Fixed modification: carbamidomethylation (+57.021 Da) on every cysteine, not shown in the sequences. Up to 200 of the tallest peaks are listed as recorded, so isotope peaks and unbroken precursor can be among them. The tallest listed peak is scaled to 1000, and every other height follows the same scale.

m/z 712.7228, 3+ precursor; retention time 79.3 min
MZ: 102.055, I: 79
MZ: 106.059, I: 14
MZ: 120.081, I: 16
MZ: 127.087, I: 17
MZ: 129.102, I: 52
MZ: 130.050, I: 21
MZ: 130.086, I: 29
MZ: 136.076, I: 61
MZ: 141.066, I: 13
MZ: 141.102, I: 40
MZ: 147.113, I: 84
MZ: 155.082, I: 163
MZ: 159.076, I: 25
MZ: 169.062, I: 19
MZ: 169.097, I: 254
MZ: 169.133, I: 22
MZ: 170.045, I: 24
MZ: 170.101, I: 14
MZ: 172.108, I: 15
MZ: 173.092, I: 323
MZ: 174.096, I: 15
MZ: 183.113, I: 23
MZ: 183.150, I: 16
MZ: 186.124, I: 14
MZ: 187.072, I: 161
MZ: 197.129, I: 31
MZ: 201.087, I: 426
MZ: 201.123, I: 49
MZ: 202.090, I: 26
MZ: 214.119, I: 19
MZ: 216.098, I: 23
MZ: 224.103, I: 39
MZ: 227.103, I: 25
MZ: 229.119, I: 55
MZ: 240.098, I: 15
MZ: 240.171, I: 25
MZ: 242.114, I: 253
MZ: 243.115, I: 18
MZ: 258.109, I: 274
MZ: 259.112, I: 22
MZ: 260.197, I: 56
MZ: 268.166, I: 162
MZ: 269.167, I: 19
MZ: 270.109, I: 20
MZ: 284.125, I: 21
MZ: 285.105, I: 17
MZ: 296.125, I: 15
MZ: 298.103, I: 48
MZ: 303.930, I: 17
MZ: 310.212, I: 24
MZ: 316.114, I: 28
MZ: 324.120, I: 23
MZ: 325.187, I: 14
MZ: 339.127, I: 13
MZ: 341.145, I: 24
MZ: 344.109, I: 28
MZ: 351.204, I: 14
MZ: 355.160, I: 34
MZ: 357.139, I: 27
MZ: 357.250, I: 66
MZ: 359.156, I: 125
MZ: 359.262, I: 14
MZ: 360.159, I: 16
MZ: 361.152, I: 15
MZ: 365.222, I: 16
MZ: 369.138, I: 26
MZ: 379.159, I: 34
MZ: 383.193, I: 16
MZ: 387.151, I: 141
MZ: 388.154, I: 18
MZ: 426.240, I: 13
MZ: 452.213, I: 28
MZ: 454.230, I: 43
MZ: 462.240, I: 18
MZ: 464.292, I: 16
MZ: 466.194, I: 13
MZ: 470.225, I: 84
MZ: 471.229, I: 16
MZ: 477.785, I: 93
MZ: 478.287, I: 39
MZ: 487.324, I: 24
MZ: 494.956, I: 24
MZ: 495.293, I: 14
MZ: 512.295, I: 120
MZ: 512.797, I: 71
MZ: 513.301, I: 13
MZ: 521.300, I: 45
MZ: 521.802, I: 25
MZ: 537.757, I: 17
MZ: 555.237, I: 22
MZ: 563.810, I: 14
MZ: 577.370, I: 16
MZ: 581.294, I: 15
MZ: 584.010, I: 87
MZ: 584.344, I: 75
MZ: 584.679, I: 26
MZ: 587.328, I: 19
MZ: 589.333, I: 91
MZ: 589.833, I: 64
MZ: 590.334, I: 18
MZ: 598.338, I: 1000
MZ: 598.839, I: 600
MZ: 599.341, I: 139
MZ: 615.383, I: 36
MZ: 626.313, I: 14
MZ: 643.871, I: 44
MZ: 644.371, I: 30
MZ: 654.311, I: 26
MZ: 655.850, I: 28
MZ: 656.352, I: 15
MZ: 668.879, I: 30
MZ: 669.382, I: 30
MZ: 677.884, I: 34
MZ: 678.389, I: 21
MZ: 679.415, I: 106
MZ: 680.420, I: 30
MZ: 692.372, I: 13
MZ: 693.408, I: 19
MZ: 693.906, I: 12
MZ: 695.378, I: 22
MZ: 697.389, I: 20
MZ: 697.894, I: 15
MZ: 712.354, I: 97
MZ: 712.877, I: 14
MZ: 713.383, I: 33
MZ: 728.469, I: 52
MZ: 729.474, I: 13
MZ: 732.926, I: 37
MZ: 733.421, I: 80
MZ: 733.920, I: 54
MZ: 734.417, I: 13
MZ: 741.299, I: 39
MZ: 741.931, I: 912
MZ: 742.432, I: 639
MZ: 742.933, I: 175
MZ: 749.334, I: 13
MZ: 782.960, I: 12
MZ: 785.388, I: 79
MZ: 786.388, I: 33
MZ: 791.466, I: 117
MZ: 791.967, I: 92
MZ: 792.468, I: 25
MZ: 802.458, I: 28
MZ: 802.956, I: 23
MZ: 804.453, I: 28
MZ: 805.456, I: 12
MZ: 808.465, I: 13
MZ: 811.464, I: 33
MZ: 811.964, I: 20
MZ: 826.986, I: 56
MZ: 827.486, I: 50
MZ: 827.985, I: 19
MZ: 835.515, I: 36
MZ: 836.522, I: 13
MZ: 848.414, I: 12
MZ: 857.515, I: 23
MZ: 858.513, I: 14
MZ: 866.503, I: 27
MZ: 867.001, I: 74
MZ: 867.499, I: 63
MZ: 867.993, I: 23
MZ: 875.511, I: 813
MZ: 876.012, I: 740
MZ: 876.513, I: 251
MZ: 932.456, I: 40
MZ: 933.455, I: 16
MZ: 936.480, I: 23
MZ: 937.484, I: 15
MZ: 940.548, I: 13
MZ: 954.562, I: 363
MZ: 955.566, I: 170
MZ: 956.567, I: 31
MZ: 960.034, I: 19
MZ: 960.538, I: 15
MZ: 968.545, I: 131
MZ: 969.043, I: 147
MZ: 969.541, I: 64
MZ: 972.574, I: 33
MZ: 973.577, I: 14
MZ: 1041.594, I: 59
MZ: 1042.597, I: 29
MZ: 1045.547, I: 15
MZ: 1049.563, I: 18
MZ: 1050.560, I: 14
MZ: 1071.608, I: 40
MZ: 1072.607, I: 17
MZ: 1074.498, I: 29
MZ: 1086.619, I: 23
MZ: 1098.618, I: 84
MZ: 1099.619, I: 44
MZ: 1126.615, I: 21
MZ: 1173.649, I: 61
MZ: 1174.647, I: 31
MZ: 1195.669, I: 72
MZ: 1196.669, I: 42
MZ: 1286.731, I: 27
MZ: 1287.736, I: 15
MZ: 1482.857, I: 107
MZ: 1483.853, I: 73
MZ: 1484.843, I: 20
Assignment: AEGEPAVPVLSNHRPPQPLK - 99%
PTMs: none; Elemental formula: C95H154N28O28; Precursor mass error: -1.0 ppm; Matched intensity: 58%; Backbone bonds with an ion: 16 of 19; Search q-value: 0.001; From protein: Carbonic anhydrase 1 (Ca1, P13634); Taxon: Mus musculus; Observed mass: 2135.147 Da; Order not shown by the fragments: A1-E2, P15-Q17
Explained peaks:
immonium E 102.055
y1-H2O 129.102
y1-NH3 130.086
internal PA-CO 141.102
y1 147.113
internal EG-CO 159.076
internal EG-H2O 169.062
internal PA 169.097
internal VP-CO 169.133
internal PA isotope 170.101
a2 173.092
a2 isotope 174.096
internal LS-H2O 183.113
internal EG 187.072
internal VP 197.129
b2 201.087
internal LS 201.123
b2 isotope 202.090
internal EP 227.103
b3-H2O 240.098
b3 258.109
b3 isotope 259.112
y2 260.197
internal PAV 268.166
internal PAV isotope 269.167
internal GEP 284.125
internal EGE-H2O 298.103
internal PVL 310.212
internal EGE 316.114
internal GEPA 355.160
y3 357.250
a4 359.156
a4 isotope 360.159
b4-H2O 369.138
b4 387.151
b4 isotope 388.154
b5-H2O 466.194
b6 555.237
internal PAVPVL 577.370
y10++ 587.328
a7 626.313
y11++ 643.871
y11++ isotope 644.371
b7 654.311
y6 679.415
y6 isotope 680.420
y12++ 693.408
y12++ isotope 693.906
y13-H2O++ 732.926
y13-NH3++ 733.421
y13-NH3++ isotope 733.920
y13-NH3++ 2nd isotope 734.417
y13++ 741.931
y13++ isotope 742.432
y13++ 2nd isotope 742.933
y14++ 791.466
y14++ isotope 791.967
y14++ 2nd isotope 792.468
y15++ 826.986
y15++ isotope 827.486
y15++ 2nd isotope 827.985
y7 835.515
y7 isotope 836.522
y16-H2O++ 866.503
y16-NH3++ 867.001
y16-NH3++ isotope 867.499
y16++ 875.511
y16++ isotope 876.012
y16++ 2nd isotope 876.513
y18-NH3++ 960.034
y18-NH3++ isotope 960.538
y18++ 968.545
y18++ isotope 969.043
y18++ 2nd isotope 969.541
y8 972.574
y8 isotope 973.577
y9 1086.619
y10 1173.649
y10 isotope 1174.647
y11 1286.731
y11 isotope 1287.736
y13 1482.857
y13 isotope 1483.853

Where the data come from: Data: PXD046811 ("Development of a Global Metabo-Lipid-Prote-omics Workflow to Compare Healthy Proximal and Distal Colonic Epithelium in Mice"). The sample was obtained from Mus musculus. Experimental condition: genotype: wild type; health: healthy. Enzymatic digestion was performed using trypsin. Acquisition: HCD on Q Exactive HF-X.